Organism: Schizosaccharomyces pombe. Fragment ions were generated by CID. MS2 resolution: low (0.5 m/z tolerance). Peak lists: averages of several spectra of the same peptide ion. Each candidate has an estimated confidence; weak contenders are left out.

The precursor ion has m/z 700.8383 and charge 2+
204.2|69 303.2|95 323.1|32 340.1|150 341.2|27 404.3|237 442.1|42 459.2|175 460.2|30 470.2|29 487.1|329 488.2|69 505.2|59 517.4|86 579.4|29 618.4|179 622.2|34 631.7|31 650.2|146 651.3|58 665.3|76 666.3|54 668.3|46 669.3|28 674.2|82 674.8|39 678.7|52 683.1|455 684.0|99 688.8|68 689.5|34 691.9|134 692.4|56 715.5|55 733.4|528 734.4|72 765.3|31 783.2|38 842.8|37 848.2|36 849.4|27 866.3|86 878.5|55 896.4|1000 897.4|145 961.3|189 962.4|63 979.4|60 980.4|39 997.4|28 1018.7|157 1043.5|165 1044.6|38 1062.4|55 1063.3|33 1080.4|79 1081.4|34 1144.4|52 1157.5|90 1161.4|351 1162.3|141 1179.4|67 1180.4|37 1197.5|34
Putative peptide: ENNFYDTLTVGK
Confidence: very strong
PTMs: none
Chemical formula: C62H93N15O22
Calculated monoisotopic mass: 1399.6620 Da
Explained intensity: 58%
Backbone bonds with an ion: 9 of 11
From protein: Probable clathrin heavy chain (chc1, Q10161)
Species: Schizosaccharomyces pombe
Order not shown by the fragments: E1-N2, G11-K12
Fragment ions:
204.2|69(y2) 303.2|95(y3) 323.1|32(unknown) 340.1|150(b3-H2O) 341.2|27(unknown) 404.3|237(y4) 442.1|42(unknown) 459.2|175(unknown) 460.2|30(unknown) 470.2|29(unknown) 487.1|329(b4-H2O) 488.2|69(unknown) 505.2|59(b4) 517.4|86(y5) 579.4|29(y10 2+) 618.4|179(y6) 622.2|34(unknown) 631.7|31(unknown) 650.2|146(b5-H2O) 651.3|58(unknown) 665.3|76(unknown) 666.3|54(unknown) 668.3|46(b5) 669.3|28(unknown) 674.2|82(unknown) 674.8|39(unknown) 678.7|52(unknown) 683.1|455(unknown) 684.0|99(unknown) 688.8|68(unknown) 689.5|34(unknown) 691.9|134(precursor-H2O 2+) 692.4|56(unknown) 715.5|55(unknown) 733.4|528(y7) 734.4|72(y7 13C) 765.3|31(b6-H2O) 783.2|38(b6) 842.8|37(unknown) 848.2|36(unknown) 849.4|27(unknown) 866.3|86(b7-H2O) 878.5|55(y8-H2O) 896.4|1000(y8) 897.4|145(y8 13C) 961.3|189(unknown) 962.4|63(unknown) 979.4|60(b8-H2O) 980.4|39(unknown) 997.4|28(b8) 1018.7|157(unknown) 1043.5|165(y9) 1044.6|38(y9 13C) 1062.4|55(unknown) 1063.3|33(unknown) 1080.4|79(b9-H2O) 1081.4|34(unknown) 1144.4|52(unknown) 1157.5|90(y10) 1161.4|351(unknown) 1162.3|141(unknown) 1179.4|67(unknown) 1180.4|37(unknown) 1197.5|34(b10)